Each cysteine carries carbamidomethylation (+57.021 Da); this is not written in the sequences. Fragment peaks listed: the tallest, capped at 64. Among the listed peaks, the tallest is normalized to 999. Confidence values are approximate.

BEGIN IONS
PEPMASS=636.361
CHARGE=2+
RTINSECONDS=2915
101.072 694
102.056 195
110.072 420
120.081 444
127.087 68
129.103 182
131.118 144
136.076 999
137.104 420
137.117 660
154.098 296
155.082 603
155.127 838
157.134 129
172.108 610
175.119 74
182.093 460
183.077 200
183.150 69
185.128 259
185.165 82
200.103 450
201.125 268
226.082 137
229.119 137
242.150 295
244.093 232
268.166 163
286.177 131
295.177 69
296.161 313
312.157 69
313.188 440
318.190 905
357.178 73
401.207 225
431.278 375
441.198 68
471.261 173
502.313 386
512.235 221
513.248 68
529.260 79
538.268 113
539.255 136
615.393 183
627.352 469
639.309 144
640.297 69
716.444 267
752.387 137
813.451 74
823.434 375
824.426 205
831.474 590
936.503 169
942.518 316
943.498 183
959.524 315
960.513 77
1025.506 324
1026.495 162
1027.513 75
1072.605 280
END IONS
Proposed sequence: QALQDTLALYK[+8.0142]
Posterior probability: 0.99
Competing matches: n/a
Modifications: a heavy SILAC label on K11
Chemical formula: C51[13C]6H94N12[15N]2O18
Monoisotopic mass: 1270.7013 Da
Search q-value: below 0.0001
Protein: Spectrin beta chain, non-erythrocytic 1 (SPTBN1, Q01082)
Residues the ladder does not order: Q1-A2
Labelled peaks:
- imm(Y), 136.076
- y2, 318.190
- y1, 155.127
- a1, 101.072
- y1-H2O, 137.117
- a2, 172.108
- y7, 831.474
- precursor-H2O^2+, 627.352
- b2-H2O, 182.093
- b2, 200.103
- b3, 313.188
- y4, 502.313
- b8-H2O, 823.434
- y3, 431.278
- y8, 959.524
- b3-NH3, 296.161
- internal LQ, 242.150
- y9, 1072.605
- y6, 716.444
- internal AL, 185.128
- internal QD, 244.093
- internal DTLA, 401.207
- b8-NH3, 824.426
- b2-NH3, 183.077
- y5, 615.393
- y8-H2O^2+, 471.261
- internal TLA-H2O, 268.166
- b6-H2O, 639.309
- b7-H2O, 752.387
- internal TLA, 286.177
- internal AL-CO, 157.134
- b5-H2O, 538.268
- y7-H2O, 813.451
- internal LQD, 357.178
- b3-H2O, 295.177
- b6-NH3, 640.297

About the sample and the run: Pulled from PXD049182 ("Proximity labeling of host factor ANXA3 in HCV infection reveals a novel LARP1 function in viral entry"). The study looks for host proteins near annexin A3 (ANXA3) in hepatitis C virus-infected hepatoma cells, using BioID2 proximity labeling with SILAC quantification. ANXA3-BioID2 or BioID2-only cells, HCV-infected or uninfected, were biotin-labeled. The sample: organism: Homo sapiens; hepatitis C virus; strain: Huh7.5; material: cell lysate streptavidin pull-down; extract: biotinylated proteins, streptavidin enrichment, in-gel trypsin digest. Digested with trypsin. Acquired on Q Exactive with HCD.